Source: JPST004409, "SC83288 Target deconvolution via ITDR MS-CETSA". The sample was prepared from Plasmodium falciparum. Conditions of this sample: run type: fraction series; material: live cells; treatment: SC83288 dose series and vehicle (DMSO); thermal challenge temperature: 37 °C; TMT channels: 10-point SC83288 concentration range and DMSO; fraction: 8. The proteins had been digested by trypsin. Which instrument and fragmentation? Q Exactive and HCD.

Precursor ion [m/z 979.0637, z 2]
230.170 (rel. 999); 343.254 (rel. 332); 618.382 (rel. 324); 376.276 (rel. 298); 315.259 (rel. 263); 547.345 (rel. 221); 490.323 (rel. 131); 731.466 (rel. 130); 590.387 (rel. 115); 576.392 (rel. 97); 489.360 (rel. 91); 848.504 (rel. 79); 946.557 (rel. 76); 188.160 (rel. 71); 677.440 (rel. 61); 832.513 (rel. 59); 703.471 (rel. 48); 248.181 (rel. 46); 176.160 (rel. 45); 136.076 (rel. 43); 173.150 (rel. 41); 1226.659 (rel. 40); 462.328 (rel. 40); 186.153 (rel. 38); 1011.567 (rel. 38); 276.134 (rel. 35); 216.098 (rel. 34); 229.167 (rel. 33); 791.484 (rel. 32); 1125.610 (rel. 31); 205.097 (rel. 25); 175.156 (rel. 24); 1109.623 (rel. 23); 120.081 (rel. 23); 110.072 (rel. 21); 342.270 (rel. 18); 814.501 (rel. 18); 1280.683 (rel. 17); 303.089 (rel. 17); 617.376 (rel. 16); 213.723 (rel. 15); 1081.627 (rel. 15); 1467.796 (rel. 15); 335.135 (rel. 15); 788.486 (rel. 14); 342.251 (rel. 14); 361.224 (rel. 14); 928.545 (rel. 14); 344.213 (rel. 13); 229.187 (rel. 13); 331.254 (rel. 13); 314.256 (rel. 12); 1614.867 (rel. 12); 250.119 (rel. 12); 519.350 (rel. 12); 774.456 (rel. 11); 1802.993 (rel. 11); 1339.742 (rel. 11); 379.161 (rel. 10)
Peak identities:
m/z 120.08: imm(F)
m/z 136.08: imm(Y)
m/z 205.10: int. FG
m/z 216.10: int. TN
m/z 230.17: whole tag
m/z 276.13: int. FGA
m/z 315.26: a1
m/z 335.14: int. NYG
m/z 343.25: b1
m/z 376.28: y1
m/z 379.16: int. TNY
m/z 462.33: a2
m/z 489.36: y2
m/z 490.32: b2
m/z 519.35: a3
m/z 547.35: b3
m/z 576.39: y3
m/z 590.39: a4
m/z 618.38: b4
m/z 677.44: y4
m/z 703.47: a5
m/z 731.47: b5
m/z 774.46: y5-NH3
m/z 791.48: y5
m/z 814.50: b6-H2O
m/z 832.51: b6
m/z 848.50: y6
m/z 928.55: b7-H2O
m/z 946.56: b7
m/z 1011.57: y7
m/z 1081.63: a8
m/z 1109.62: b8
m/z 1125.61: y8
m/z 1226.66: y9
m/z 1280.68: b10
m/z 1339.74: y10
m/z 1467.80: y12
m/z 1614.87: y13
Candidates, best first:
1. (+229.16)-IFGAITNYGNTSIK(+229.16) (0.99)
Bonds covered: 13 of 13
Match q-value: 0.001
Source protein: Uncharacterized protein (PF3D7_1135400, Q8II11)
Organism: Plasmodium falciparum
Observed mass: 1956.113 Da